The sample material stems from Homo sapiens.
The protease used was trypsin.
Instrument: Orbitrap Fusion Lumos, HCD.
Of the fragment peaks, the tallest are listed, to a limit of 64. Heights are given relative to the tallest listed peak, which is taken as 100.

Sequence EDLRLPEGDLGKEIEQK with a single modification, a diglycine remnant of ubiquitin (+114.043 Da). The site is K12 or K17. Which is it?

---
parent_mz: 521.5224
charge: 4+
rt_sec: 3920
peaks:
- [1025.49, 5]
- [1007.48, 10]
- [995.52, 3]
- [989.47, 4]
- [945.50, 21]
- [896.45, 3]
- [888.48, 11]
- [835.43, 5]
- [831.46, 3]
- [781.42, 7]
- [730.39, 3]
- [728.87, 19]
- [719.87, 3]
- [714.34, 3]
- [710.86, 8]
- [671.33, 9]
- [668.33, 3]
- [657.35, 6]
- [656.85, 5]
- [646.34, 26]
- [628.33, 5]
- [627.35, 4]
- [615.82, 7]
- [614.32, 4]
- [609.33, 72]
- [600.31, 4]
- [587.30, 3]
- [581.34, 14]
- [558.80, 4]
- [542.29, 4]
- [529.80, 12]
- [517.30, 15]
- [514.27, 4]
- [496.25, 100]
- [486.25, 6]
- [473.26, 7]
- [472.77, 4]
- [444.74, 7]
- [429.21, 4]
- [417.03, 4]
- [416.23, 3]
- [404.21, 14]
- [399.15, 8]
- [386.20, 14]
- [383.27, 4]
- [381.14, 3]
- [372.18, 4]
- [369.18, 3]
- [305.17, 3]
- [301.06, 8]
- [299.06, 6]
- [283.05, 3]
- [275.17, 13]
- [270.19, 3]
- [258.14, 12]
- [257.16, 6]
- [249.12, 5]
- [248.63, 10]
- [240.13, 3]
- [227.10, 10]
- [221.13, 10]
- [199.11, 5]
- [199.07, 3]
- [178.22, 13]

K12 is the site: EDLRLPEGDLGK(+114.04)EIEQK. The observation of y3 at 404.21, y4 at 517.30 and y5 at 646.34 is consistent with K12 and inconsistent with K17.

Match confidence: confident, 99%
Peak annotations:
| m/z | ion |
|---|---|
| 275.17 | y2 |
| 404.21 | y3 |
| 517.30 | y4 |
| 646.34 | y5 |
| 888.48 | y6 |
| 444.74 | y6++ |
| 945.50 | y7 |
| 473.26 | y7++ |
| 529.80 | y8++ |
| 587.30 | y9++ |
| 615.82 | y10++ |
| 728.87 | y12++ |
| 486.25 | y12+++ |
| 514.27 | b4 |
| 627.35 | b5 |
| 1025.49 | b9 |
| 257.16 | y2-H2O |
| 258.14 | y2-NH3 |
| 386.20 | y3-H2O |
| 628.33 | y5-H2O |
| 671.33 | y11-H2O++ |
| 719.87 | y12-H2O++ |
| 496.25 | b4-H2O |
| 248.63 | b4-H2O++ |
| 249.12 | b4-NH3++ |
| 609.33 | b5-H2O |
| 305.17 | b5-H2O++ |
| 835.43 | b7-H2O |
| 1007.48 | b9-H2O |
| 710.86 | b12-NH3++ |
| 896.45 | b15-NH3++ |
| 199.11 | int. PE-CO |
| 227.10 | int. PE |
| 270.19 | int. LR |
| 372.18 | int. K(+114.04)E |
| 383.27 | int. LRL |
| 399.15 | int. PEGD |
| 429.21 | int. GK(+114.04)E |